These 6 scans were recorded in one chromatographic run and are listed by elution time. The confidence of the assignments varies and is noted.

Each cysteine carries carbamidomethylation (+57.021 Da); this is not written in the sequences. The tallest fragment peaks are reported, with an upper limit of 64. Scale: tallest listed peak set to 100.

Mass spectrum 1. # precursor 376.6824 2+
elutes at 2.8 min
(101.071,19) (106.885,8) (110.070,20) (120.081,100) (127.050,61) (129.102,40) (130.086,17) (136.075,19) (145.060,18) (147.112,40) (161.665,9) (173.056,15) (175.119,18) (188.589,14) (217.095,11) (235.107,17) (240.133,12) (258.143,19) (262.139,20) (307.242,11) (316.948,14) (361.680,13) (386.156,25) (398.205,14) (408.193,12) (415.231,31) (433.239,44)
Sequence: no peptide assigned

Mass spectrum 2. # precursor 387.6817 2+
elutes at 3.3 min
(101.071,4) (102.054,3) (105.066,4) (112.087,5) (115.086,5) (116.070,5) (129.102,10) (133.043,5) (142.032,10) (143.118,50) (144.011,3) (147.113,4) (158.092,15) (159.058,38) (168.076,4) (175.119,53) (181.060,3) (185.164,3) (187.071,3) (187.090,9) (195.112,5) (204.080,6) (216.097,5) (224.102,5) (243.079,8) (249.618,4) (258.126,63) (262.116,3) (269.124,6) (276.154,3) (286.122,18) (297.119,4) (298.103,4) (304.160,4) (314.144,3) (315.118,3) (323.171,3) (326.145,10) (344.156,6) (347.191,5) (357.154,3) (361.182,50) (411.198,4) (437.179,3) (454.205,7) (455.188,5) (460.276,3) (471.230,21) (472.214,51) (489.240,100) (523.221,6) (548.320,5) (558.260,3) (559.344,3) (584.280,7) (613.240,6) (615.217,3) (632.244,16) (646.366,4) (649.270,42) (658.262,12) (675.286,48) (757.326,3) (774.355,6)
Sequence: unknown

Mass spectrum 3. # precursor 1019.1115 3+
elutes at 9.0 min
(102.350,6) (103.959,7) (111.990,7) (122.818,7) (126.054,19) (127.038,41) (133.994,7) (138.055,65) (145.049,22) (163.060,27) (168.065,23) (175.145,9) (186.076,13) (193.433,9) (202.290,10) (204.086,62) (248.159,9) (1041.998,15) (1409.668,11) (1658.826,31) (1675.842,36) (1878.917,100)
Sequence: unknown

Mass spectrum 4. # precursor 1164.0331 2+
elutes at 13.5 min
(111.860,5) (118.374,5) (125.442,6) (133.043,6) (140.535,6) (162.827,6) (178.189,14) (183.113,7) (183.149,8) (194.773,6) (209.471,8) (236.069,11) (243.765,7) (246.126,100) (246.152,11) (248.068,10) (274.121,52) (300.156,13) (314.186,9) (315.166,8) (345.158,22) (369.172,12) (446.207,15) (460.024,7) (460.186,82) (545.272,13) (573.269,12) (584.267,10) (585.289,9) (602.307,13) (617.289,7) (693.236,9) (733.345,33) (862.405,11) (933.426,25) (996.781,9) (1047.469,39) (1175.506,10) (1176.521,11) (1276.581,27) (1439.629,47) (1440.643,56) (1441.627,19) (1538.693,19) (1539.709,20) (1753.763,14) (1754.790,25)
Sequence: unidentified

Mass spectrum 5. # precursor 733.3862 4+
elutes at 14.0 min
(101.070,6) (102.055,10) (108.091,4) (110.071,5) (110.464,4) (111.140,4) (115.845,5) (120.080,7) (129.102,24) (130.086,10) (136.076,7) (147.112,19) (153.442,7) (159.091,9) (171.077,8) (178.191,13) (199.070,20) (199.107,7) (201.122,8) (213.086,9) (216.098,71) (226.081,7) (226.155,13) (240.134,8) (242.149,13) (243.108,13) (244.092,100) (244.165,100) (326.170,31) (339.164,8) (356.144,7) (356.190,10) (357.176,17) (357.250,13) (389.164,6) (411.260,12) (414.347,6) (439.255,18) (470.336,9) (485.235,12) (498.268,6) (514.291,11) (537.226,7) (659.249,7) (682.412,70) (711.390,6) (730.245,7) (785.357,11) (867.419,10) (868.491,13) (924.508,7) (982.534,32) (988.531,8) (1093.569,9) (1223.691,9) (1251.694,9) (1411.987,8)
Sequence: no reliable match

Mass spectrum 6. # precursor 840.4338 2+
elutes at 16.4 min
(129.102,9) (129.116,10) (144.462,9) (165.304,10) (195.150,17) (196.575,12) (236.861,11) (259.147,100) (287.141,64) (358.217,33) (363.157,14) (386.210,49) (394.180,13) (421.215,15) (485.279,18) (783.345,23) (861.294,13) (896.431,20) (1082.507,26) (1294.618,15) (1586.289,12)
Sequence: unassigned

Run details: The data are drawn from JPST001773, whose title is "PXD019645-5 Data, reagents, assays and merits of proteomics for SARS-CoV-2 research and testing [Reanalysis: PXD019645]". The protease here was trypsin. Data were collected on Orbitrap Fusion Lumos.